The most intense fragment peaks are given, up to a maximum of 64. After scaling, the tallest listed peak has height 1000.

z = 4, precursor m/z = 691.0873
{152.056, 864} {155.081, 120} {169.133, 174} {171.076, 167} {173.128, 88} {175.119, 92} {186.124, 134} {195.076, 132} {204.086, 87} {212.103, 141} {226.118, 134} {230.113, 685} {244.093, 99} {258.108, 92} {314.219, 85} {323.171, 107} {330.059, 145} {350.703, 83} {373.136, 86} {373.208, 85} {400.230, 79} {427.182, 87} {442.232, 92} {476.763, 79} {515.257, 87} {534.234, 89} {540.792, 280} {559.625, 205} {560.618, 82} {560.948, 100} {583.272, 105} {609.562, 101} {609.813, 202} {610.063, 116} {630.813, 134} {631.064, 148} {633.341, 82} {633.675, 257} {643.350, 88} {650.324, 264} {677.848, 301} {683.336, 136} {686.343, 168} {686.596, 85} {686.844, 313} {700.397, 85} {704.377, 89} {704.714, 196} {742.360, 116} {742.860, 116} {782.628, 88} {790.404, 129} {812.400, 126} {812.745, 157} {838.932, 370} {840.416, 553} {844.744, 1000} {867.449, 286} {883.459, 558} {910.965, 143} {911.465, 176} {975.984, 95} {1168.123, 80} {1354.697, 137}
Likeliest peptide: TQPGEGLEESGPPQPGGKEDAPAAEGKK (probable, 90%)
Modified residues: none | Error: -0.0 ppm | Cleavages seen: 9 of 27 | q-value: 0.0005
Ions assigned: 212.103 b2-H2O, 230.113 b2, 244.093 internal GEG, 258.108 internal AEG, 314.219 y3-H2O, 323.171 internal PPQ, 350.703 y7^2+, 559.625 y17^3+, 583.272 internal PGEGLE, 677.848 y14^2+, 683.336 b7, 700.397 y7, 790.404 y16^2+, 812.400 y25^3+, 838.932 y17^2+, 844.744 y26^3+, 867.449 y18^2+, 910.965 y19^2+, 911.465 y19^2+ isotope, 1354.697 y14

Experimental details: Enzyme: trypsin. Fragmentation was carried out by HCD.